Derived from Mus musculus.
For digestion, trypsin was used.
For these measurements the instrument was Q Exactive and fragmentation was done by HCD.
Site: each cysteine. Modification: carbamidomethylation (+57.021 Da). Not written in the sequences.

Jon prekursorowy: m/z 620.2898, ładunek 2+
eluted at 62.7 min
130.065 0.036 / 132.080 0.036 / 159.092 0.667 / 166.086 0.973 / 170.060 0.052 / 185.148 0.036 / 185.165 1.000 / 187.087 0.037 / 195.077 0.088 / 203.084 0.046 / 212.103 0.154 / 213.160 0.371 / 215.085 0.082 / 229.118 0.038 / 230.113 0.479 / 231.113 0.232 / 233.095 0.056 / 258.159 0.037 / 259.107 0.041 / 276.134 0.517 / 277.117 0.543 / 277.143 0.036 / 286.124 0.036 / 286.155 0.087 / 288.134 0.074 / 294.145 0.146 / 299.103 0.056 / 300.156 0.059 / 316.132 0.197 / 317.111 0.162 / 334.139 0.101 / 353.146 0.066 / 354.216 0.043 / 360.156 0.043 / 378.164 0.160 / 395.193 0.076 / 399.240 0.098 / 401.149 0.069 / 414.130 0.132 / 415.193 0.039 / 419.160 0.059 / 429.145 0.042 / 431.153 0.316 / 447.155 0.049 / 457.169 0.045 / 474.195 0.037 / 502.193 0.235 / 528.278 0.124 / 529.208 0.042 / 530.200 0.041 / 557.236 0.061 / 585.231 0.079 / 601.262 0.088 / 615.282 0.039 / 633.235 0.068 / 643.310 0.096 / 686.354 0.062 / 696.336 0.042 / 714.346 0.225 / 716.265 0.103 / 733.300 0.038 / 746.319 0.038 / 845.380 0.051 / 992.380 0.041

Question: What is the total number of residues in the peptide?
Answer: Residues: 10.

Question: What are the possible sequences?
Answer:
* LVWEDAMTQF: secure

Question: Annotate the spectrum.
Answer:
m/z 159.09: immonium W
m/z 166.09: y1
m/z 185.17: a2
m/z 203.08: AM internal
m/z 212.10: TQ-H2O internal
m/z 213.16: b2
m/z 215.09: MT-H2O internal
m/z 230.11: TQ internal
m/z 233.10: MT internal
m/z 258.16: VW-CO internal
m/z 276.13: y2-H2O
m/z 277.12: y2-NH3
m/z 286.16: VW internal
m/z 288.13: WE-CO internal
m/z 294.15: y2
m/z 316.13: WE internal
m/z 378.16: y3-NH3
m/z 395.19: y3
m/z 399.24: b3
m/z 419.16: DAMT internal
m/z 431.15: WED internal
m/z 447.16: EDAM internal
m/z 502.19: WEDA internal
m/z 528.28: b4
m/z 643.31: b5
m/z 686.35: a6
m/z 696.34: b6-H2O
m/z 714.35: b6
m/z 845.38: b7